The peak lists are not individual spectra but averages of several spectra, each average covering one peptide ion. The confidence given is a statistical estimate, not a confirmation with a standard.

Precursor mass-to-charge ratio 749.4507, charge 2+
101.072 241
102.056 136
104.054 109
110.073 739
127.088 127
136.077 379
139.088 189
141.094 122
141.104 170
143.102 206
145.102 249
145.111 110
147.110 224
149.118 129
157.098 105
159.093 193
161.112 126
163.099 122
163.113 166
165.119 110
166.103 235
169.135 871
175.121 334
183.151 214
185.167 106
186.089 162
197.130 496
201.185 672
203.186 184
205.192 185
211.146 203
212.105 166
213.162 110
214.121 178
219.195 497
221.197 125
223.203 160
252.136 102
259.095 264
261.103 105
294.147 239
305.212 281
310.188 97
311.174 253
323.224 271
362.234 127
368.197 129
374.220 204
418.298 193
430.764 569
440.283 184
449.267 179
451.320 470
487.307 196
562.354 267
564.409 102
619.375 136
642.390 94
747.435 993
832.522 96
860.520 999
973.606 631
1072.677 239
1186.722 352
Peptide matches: {"(itraq8)-GSIGQLLVNPVP": "99%"}
PTMs: an iTRAQ 8-plex tag on the N-terminus
Explained intensity: 33%
Backbone bonds with an ion: 9 of 11
Residues the ladder does not order: P10-P12
Fragment annotation:
101.072 241 Imm-Q
102.056 136 none
104.054 109 none
110.073 739 none
127.088 127 none
136.077 379 none
139.088 189 none
141.094 122 none
141.104 170 none
143.102 206 none
145.102 249 none
145.111 110 none
147.110 224 none
149.118 129 none
157.098 105 none
159.093 193 none
161.112 126 none
163.099 122 none
163.113 166 none
165.119 110 none
166.103 235 none
169.135 871 none
175.121 334 none
183.151 214 none
185.167 106 none
186.089 162 none
197.130 496 y2-18
201.185 672 none
203.186 184 none
205.192 185 none
211.146 203 none
212.105 166 none
213.162 110 none
214.121 178 none
219.195 497 none
221.197 125 none
223.203 160 none
252.136 102 none
259.095 264 none
261.103 105 none
294.147 239 none
305.212 281 whole tag
310.188 97 none
311.174 253 internal VNP
323.224 271 none
362.234 127 b1
368.197 129 none
374.220 204 none
418.298 193 none
430.764 569 none
440.283 184 internal LLVN
449.267 179 b2
451.320 470 none
487.307 196 none
562.354 267 b3
564.409 102 none
619.375 136 b4
642.390 94 none
747.435 993 b5
832.522 96 a6
860.520 999 b6
973.606 631 b7
1072.677 239 b8
1186.722 352 b9

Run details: Species of origin: Escherichia coli. Ions fragmented via HCD.